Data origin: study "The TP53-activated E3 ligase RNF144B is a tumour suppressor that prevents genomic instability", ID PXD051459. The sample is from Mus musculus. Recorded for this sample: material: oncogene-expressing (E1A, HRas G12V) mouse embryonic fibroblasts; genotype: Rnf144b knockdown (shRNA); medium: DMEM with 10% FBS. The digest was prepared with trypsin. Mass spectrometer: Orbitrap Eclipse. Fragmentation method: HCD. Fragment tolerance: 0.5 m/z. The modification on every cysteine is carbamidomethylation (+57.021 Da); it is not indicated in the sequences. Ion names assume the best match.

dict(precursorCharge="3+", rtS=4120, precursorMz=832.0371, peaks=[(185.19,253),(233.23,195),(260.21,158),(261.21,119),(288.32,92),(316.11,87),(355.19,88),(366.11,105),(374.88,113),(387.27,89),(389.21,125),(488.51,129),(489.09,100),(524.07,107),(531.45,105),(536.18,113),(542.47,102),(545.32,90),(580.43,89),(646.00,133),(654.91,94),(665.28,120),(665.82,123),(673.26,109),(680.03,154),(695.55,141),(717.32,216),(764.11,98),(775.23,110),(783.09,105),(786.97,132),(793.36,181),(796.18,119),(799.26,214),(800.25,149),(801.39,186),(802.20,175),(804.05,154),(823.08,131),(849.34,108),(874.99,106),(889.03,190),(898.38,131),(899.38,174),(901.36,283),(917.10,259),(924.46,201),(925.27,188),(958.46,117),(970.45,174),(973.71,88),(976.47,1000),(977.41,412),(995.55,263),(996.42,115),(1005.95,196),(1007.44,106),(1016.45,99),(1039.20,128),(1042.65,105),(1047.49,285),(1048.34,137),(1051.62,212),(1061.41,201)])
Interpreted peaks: 260.21 [y2], 531.45 [b9 2+], 673.26 [b6], 717.32 [y13 2+], 901.36 [b8], 976.47 [y8], 977.41 [y8 isotope], 1047.49 [y9], 1048.34 [y9 isotope], 1061.41 [b9]
Best hit: KPNMAMEVCVTDAAPDMEEDLK
Confidence: high
Elemental formula: C102H168N26O38S4
Calculated monoisotopic mass: 2493.0896 Da
Precursor error: -0.0 ppm
Matched intensity: 28%
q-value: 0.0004
From protein: Pre-rRNA-processing protein TSR1 homolog (Tsr1, Q5SWD9)
Taxon: Mus musculus